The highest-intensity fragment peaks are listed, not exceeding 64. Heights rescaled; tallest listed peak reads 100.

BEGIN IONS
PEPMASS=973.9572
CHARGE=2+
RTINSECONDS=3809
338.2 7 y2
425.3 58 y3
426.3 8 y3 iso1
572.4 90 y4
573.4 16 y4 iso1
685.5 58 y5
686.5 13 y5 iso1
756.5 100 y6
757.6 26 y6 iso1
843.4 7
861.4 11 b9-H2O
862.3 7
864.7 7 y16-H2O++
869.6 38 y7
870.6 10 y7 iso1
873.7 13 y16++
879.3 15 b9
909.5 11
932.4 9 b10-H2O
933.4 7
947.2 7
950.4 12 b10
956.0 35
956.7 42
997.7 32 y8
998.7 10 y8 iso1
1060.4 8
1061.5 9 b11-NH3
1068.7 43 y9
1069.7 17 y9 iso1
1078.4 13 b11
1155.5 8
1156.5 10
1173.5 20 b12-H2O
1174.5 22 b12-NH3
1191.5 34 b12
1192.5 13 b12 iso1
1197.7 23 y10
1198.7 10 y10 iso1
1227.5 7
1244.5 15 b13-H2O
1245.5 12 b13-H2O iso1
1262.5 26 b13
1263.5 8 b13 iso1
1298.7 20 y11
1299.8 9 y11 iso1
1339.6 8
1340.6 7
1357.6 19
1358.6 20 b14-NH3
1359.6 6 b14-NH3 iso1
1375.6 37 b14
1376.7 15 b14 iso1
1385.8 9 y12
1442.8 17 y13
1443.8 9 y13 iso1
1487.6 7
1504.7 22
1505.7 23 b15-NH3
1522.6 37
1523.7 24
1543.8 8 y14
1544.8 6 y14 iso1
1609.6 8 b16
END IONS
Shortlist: {"SNSDTGSTEAQIALFSYR": "99%"}
Mods: none; Chemical formula: C82H127N23O32; Theoretical neutral mass: 1945.9017 Da; Error: -1.0 ppm; Intensity explained: 78%; Source protein: Small ribosomal subunit protein uS15 (rpsO, Q8A418); Measured neutral mass: 1945.900 Da

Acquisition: The sample was prepared from Bacteroides thetaiotaomicron. The sample: strain: 3731. For digestion, trypsin was used. Acquisition details: instrument LTQ Orbitrap Classic, fragmentation CID. MS2 resolution: low (0.5 m/z tolerance).